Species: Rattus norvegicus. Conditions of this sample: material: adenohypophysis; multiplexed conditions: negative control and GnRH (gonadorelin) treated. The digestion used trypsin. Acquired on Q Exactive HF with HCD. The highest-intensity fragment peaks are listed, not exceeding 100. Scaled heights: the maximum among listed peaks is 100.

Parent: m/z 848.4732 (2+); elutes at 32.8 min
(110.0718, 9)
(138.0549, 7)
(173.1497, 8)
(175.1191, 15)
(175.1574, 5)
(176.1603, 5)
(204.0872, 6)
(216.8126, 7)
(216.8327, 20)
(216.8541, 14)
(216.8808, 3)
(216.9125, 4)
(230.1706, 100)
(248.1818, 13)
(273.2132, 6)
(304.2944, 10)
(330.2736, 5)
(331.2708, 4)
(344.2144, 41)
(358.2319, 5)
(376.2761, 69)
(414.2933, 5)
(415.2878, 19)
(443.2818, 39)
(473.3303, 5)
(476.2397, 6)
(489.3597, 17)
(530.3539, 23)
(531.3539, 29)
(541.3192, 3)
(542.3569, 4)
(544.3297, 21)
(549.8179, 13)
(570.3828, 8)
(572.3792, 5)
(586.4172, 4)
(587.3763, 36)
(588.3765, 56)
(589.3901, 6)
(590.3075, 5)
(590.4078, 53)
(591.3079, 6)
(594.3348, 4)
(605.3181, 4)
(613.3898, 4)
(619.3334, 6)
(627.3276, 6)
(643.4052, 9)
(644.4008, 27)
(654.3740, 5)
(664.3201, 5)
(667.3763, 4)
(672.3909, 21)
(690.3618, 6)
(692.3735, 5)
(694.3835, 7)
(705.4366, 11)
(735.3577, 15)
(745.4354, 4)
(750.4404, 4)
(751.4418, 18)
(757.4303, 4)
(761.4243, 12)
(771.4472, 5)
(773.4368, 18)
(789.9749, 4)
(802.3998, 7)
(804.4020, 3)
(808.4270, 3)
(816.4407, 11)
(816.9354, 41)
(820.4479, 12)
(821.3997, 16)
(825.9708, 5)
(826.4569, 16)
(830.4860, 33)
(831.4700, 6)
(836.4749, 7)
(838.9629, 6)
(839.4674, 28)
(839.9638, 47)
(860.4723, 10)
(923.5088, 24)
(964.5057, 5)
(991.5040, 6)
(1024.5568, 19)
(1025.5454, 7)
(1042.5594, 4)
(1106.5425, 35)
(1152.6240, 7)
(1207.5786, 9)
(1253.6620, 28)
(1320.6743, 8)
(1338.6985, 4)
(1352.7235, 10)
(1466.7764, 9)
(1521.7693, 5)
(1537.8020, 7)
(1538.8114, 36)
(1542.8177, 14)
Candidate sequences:
- (+229.16)-NVTQTSMDTLK(+229.16) (99%)
Elemental formula: C66[13C]8H128N16[15N]2O24S
Calculated mass: 1694.9279 Da
Backbone bonds with an ion: 10 of 10
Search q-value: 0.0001
Peak annotations: whole tag (230.17) | b1 (344.21) | y1 (376.28) | a2 (415.29) | b2 (443.28) | y2 (489.36) | b3 (544.33) | y3 (590.41) | y9++ (627.33) | b4-H2O (654.37) | b4 (672.39) | y4 (705.44) | b5 (773.44) | y5 (836.47) | precursor-H2O++ (839.47) | precursor-NH3++ (839.96) | b6 (860.47) | y6 (923.51) | b7 (991.50) | y7 (1024.56) | b8 (1106.54) | y8 (1152.62) | b9 (1207.58) | y9 (1253.66) | b10 (1320.67) | y10 (1352.72)